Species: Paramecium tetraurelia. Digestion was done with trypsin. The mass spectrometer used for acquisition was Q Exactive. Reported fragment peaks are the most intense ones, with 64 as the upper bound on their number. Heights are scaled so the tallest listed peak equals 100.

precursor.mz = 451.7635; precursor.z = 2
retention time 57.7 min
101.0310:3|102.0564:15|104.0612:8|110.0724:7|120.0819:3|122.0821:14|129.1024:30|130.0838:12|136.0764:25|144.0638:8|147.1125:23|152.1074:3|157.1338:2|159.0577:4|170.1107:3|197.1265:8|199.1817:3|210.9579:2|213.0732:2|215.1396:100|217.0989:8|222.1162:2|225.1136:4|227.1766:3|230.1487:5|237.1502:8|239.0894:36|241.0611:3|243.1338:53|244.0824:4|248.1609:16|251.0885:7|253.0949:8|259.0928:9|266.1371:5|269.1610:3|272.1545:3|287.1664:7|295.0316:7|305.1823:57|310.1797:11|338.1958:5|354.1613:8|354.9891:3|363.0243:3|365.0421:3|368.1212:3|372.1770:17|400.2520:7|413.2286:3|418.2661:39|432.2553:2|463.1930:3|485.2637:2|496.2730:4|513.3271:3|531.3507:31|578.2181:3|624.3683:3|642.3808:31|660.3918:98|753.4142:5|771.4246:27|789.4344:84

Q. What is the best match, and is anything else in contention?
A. LEELLGTK (prob. 0.99)

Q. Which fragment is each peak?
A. 147.1125 -> y1, 248.1609 -> y2, 305.1823 -> y3, 418.2661 -> y4, 531.3507 -> y5, 660.3918 -> y6, 789.4344 -> y7, 243.1338 -> b2, 372.1770 -> b3, 485.2637 -> b4, 129.1024 -> y1-H2O, 130.0838 -> y1-NH3, 230.1487 -> y2-H2O, 400.2520 -> y4-H2O, 642.3808 -> y6-H2O, 771.4246 -> y7-H2O, 215.1396 -> a2, 199.1817 -> int. LL-CO, 227.1766 -> int. LL, 259.0928 -> int. EE, 102.0564 -> Imm-E

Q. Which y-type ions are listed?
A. y1, y2, y3, y4, y5, y6 and y7.

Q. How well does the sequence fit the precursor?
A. Expected m/z 451.7633; deviation +0.4 ppm.